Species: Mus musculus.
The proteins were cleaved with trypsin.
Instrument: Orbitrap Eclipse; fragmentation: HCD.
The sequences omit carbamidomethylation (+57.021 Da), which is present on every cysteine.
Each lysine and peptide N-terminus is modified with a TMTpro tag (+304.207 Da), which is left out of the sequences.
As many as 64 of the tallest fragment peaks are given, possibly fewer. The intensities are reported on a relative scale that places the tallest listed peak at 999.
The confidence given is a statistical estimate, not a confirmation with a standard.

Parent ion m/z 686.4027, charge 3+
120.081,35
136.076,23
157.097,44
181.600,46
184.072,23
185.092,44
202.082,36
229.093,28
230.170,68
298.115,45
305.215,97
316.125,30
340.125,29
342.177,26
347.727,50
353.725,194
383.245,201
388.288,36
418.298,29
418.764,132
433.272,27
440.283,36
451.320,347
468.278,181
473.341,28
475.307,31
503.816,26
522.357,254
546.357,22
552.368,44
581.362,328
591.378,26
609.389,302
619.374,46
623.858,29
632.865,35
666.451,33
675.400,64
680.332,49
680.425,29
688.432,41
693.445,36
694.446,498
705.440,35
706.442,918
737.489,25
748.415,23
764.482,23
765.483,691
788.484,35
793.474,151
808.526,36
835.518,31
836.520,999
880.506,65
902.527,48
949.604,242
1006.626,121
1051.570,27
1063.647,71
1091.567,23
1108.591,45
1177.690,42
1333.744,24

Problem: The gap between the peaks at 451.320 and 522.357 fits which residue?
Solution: The gap equals 71.037 and corresponds to alanine (A), which has a residue mass of 71.037.

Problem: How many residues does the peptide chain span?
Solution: 15 amino acid residues.

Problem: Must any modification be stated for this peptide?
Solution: No, nothing to report.

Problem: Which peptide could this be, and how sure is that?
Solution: YLLAALGGNSSPSAK (secure, 99%)

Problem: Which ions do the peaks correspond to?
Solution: y1 = 451.320 | y2 = 522.357 | y3 = 609.389 | y4 = 706.442 | y4++ = 353.725 | y5 = 793.474 | y6 = 880.506 | y8 = 1051.570 | y9 = 1108.591 | b1 = 468.278 | b2 = 581.362 | b3 = 694.446 | b4 = 765.483 | b5 = 836.520 | b6 = 949.604 | b7 = 1006.626 | b8 = 1063.647 | b9 = 1177.690 | y3-H2O = 591.378 | y4-H2O = 688.432 | y9-NH3 = 1091.567 | b11-H2O = 1333.744 | a1 = 440.283 | a3 = 666.451 | a4 = 737.489 | a5 = 808.526 | int(SP-CO) = 157.097 | int(NS-H2O) = 184.072 | int(SP) = 185.092 | int(NS) = 202.082 | int(GGN) = 229.093 | int(GGNS) = 316.125 | int(LGGN) = 342.177 | imm. Y = 136.076 | tag ion = 305.215

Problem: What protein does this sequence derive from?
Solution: Large ribosomal subunit protein P2 (Rplp2, P99027), residues 7 to 21; number of other genes with the same peptide: 1.